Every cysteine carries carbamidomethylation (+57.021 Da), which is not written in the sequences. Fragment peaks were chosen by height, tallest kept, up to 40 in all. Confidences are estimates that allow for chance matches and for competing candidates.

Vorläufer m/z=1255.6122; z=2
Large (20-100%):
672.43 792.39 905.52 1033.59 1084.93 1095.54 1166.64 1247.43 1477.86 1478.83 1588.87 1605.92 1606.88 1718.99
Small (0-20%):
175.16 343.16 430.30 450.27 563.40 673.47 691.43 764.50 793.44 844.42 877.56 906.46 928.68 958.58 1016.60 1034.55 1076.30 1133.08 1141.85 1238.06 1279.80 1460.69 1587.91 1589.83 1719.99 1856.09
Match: VENPTNHIQPTLAHNGDAGNPASR (prob. 99%)
PTMs: none
Calculated mass: 2509.2058 Da
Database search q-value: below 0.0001
Source protein: Uncharacterized protein (TGME49_225690, S8G5U5)
Residues: 184-207
Species: Toxoplasma gondii
Precursor neutral mass: 2509.210 Da
Stretches of unproven order: V1-E2, P4-N6, P10-T11, G16-D17, A18-N20, P21-S23
Assignments: y15 (1477.86), y7 (672.43), b7 (792.39), y15 isotope (1478.83), y16 (1605.92), b8 (905.52), y16-NH3 (1588.87), b9 (1033.59), y12 (1166.64), y11 (1095.54), y16 isotope (1606.88), y17 (1718.99), y21++ (1084.93), y7 isotope (673.47), a7 (764.50), y4 (430.30), b7 isotope (793.44), y10 (958.58), y9 (844.42), y18++ (928.68), y22++ (1141.85), y17 isotope (1719.99), b9-NH3 (1016.60), a8 (877.56), y16-NH3 isotope (1589.83), y16-H2O (1587.91), b8 isotope (906.46), b9 isotope (1034.55), b3 (343.16), y1 (175.16), y18 (1856.09), y15-NH3 (1460.69), y13 (1279.80)

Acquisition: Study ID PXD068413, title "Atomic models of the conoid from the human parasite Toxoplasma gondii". The sample is from Toxoplasma gondii. Proteolysis: trypsin. Run on Orbitrap Eclipse. Fragment m/z values are accurate only to about 0.5.